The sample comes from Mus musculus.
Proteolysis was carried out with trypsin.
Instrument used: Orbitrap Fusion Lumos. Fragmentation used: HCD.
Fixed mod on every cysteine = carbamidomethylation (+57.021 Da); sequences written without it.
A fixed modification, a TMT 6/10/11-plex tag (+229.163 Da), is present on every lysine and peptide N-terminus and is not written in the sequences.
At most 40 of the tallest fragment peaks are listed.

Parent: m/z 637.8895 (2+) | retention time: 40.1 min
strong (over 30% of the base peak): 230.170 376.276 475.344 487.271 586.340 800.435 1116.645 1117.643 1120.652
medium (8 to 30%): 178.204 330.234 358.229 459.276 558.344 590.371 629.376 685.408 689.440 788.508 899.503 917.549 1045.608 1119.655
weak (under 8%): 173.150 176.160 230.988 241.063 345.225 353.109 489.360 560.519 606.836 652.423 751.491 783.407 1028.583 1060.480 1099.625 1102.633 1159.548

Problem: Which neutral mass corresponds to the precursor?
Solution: 1273.764 Da. Working: subtract the proton mass 1.00728 from the m/z, then multiply by 2.

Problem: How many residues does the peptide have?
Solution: 7 amino acid residues.

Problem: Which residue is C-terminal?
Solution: Lysine, i.e. K.

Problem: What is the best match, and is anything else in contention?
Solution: QEVVDVK
Est. probability: 99%
Competing matches: none

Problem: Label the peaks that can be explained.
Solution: 230.170 is whole tag | 330.234 is a1 | 345.225 is y4++ | 358.229 is b1 | 376.276 is y1 | 459.276 is y6++ | 475.344 is y2 | 487.271 is b2 | 558.344 is a3 | 586.340 is b3 | 590.371 is y3 | 629.376 is parent-NH3++ | 685.408 is b4 | 689.440 is y4 | 783.407 is b5-NH3 | 788.508 is y5 | 800.435 is b5 | 899.503 is b6 | 917.549 is y6